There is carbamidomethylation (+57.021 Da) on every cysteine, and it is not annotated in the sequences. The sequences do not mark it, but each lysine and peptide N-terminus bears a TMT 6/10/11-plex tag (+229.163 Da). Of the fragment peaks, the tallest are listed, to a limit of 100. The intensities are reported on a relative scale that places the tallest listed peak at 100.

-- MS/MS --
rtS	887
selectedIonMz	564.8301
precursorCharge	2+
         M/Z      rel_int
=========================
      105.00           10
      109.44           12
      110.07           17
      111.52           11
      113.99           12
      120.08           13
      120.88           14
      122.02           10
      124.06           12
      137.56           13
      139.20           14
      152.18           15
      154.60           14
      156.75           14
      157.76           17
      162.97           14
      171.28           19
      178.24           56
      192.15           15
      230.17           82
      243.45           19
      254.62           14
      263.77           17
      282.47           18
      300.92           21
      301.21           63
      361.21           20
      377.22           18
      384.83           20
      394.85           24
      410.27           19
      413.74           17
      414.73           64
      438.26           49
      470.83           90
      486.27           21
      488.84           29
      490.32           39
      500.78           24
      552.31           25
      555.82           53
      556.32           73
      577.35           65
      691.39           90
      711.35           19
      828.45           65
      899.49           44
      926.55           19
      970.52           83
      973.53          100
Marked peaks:
- y3 +GGK, 490.32
- y4 +S, 577.35
- y5 +N, 691.39
- y6 +H, 828.45
- y6++, 414.73
- b1 +A, 301.21
- b2 +H, 438.26
- b3 +N, 552.31
- a2, 410.27
- precursor-H2O++, 555.82
- precursor-NH3++, 556.32
- immonium H, 110.07
- tag ion, 230.17
Peptide call: AHNSGGK
Assignment confidence: very high, 99%
Monoisotopic mass: 1127.6453 Da | Mass error: +0.3 ppm | Backbone bonds with an ion: 4 of 6 | Taxon: Felis catus | Measured neutral mass: 1127.646 Da

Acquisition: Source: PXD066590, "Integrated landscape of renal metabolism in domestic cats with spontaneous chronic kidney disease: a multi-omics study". The sample was taken from Felis catus. Recorded for this sample: material: kidney cortex. The protease used was trypsin. Data were collected on Orbitrap Fusion Lumos.